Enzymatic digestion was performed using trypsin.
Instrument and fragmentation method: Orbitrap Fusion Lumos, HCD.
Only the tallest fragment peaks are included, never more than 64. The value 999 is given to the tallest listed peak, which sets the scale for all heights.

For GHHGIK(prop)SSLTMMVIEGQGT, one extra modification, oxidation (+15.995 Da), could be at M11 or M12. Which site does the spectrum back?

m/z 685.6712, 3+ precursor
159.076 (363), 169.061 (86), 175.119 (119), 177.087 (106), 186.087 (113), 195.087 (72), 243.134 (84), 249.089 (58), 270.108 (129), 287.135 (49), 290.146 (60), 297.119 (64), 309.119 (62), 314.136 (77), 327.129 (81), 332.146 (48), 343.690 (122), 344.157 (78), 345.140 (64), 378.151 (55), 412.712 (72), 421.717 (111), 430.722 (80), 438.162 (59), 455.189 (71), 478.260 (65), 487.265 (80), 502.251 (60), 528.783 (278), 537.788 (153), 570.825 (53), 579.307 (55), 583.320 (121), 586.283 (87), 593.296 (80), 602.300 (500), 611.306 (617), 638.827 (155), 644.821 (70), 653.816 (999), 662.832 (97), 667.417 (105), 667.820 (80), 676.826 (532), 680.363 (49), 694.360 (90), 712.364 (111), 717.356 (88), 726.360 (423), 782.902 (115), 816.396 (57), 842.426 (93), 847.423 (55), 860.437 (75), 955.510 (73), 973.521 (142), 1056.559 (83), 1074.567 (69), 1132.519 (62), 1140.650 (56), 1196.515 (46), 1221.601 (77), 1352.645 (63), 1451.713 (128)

GHHGIK(prop)SSLTM(ox)MVIEGQGT, with M11 as the site. b11++ at 611.306 and b11+ at 1221.601 can be matched with the modification on M11, but not with it on M12.

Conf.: probable
Peak identities: {"177.087": "y2+", "195.087": "b2+", "332.146": "b3+", "502.251": "b5+", "343.690": "b6++", "860.437": "b8+", "430.722": "b8++", "973.521": "b9+", "487.265": "b9++", "1074.567": "b10+", "537.788": "b10++", "1221.601": "b11+", "611.306": "b11++", "1352.645": "b12+", "676.826": "b12++", "1451.713": "b13+", "726.360": "b13++", "782.902": "b14++", "847.423": "b15++", "159.076": "y2-H2O+", "287.135": "y3-H2O+", "344.157": "y4-H2O+", "345.140": "y4-NH3+", "586.283": "y6-H2O+", "816.396": "y8-H2O+", "314.136": "b3-H2O+", "842.426": "b8-H2O+", "421.717": "b8-H2O++", "955.510": "b9-H2O+", "478.260": "b9-H2O++", "1056.559": "b10-H2O+", "528.783": "b10-H2O++", "602.300": "b11-H2O++", "667.820": "b12-H2O++", "717.356": "b13-H2O++", "186.087": "internal-GQ", "243.134": "internal-IE", "249.089": "internal-TM(ox)", "378.151": "internal-M(ox)MV"}